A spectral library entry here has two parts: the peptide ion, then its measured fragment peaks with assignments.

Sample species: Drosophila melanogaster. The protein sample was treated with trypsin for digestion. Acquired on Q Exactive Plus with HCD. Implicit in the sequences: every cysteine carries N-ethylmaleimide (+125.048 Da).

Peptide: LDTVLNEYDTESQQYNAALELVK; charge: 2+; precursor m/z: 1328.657
246.181 [29%] = y(2)
298.176 [15%]
312.156 [27%] = b(3)-H2O
330.166 [41%] = b(3)
357.177 [18%] = LNE internal
359.265 [45%] = y(3)
401.241 [17%] = a(4)
411.224 [44%] = b(4)-H2O
429.235 [56%] = b(4)
488.309 [44%] = y(4)
514.325 [16%] = a(5)
524.309 [17%] = b(5)-H2O
542.319 [29%] = b(5)
554.283 [23%]
601.392 [60%] = y(5)
639.335 [21%] = b(6)-NH3
656.363 [19%] = b(6)
672.429 [57%] = y(6)
743.466 [35%] = y(7)
768.378 [26%] = b(7)-NH3
785.403 [39%] = b(7)
857.510 [48%] = y(8)
948.471 [15%] = b(8)
1020.571 [56%] = y(9)
1051.530 [18%]
1146.547 [22%]
1147.548 [24%]
1148.650 [35%]
1276.693 [26%] = y(11)
1363.724 [100%] = y(12)
1384.213 [15%]
1384.717 [32%]
1492.769 [47%] = y(13)
1593.815 [63%] = y(14)
1708.841 [93%] = y(15)
1803.898 [24%]
1871.901 [85%] = y(16)
2000.946 [38%] = y(17)
2114.990 [52%] = y(18)
2228.085 [22%] = y(19)
Assignment confidence: 99%

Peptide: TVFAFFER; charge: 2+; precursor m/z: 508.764
72.082 [20%] = imm V
74.061 [9%] = a(1)
84.045 [7%] = imm E-H2O
84.081 [12%]
86.097 [50%]
89.060 [15%]
97.169 [5%]
101.071 [10%]
110.072 [4%]
120.081 [36%] = imm F
128.107 [6%]
129.103 [51%]
130.086 [6%]
133.086 [9%]
136.076 [6%]
147.113 [9%]
157.097 [9%]
173.129 [100%] = a(2)
175.119 [16%] = y(1)
183.113 [5%] = b(2)-H2O
187.144 [10%]
191.118 [8%] = FA-CO internal
199.181 [5%]
201.124 [32%] = b(2)
213.066 [6%]
213.160 [4%]
215.139 [4%]
219.113 [7%] = FA internal
240.135 [6%]
258.145 [6%]
348.192 [4%] = b(3)
451.230 [6%] = y(3)
519.302 [10%]
575.844 [25%]
598.299 [16%] = y(4)
632.387 [8%]
669.336 [18%] = y(5)
682.911 [25%]
777.426 [5%]
816.404 [63%] = y(6)
Assignment confidence: 99%